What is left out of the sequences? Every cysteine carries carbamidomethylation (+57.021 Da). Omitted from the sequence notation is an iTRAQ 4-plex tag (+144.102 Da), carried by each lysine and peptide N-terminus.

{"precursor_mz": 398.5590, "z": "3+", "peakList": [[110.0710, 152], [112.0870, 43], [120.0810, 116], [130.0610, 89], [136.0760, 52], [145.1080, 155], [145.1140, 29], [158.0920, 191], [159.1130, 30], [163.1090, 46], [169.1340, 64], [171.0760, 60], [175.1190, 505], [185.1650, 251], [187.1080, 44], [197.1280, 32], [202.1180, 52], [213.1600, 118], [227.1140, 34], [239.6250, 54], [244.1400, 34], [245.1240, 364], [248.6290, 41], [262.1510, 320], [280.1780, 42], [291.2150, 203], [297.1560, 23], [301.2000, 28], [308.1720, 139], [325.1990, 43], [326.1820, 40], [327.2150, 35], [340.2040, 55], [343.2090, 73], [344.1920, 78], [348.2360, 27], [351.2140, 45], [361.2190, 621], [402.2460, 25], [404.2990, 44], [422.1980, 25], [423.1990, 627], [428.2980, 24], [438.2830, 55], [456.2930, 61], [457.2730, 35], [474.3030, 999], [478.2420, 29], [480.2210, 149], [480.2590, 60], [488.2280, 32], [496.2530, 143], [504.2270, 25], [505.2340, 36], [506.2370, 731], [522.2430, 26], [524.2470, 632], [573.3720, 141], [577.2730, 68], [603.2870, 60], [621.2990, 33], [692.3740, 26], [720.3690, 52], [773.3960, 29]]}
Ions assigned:
* 112.09 = Imm-R-NH3
* 136.08 = Imm-Y
* 145.11 = cleaved tag
* 158.09 = y1-NH3+
* 159.11 = int(VS-CO)
* 169.13 = int(PV-CO)
* 175.12 = y1+
* 185.17 = int(VL-CO)
* 187.11 = int(VS)
* 197.13 = int(PV)
* 213.16 = int(VL)
* 244.14 = y2-H2O+
* 245.12 = y2-NH3+
* 262.15 = y2+
* 280.18 = a1+
* 308.17 = b1+
* 343.21 = y3-H2O+
* 344.19 = y3-NH3+
* 361.22 = y3+
* 423.20 = b2+
* 456.29 = y4-H2O+
* 457.27 = y4-NH3+
* 474.30 = y4+
* 496.25 = a3+
* 506.24 = b3-H2O+
* 524.25 = b3+
* 573.37 = y5+
* 603.29 = b4-H2O+
* 621.30 = b4+
* 692.37 = a5+
* 720.37 = b5+
Plausible peptides:
1. YDTPVLVSR | 99%
Monoisotopic mass: 1192.6574 Da
Precursor error: -1.8 ppm
Intensity explained: 79%
Backbone bonds with an ion: 8 of 8
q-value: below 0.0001
From protein: Axonemal dynein light intermediate polypeptide 1 (Dnali1, Q8BVN8)
Position in protein: 11-19
Species: Mus musculus

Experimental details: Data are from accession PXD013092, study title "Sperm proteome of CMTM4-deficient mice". The sample originates from Mus musculus. Cleaved with trypsin. Mass spectrometer: Q Exactive.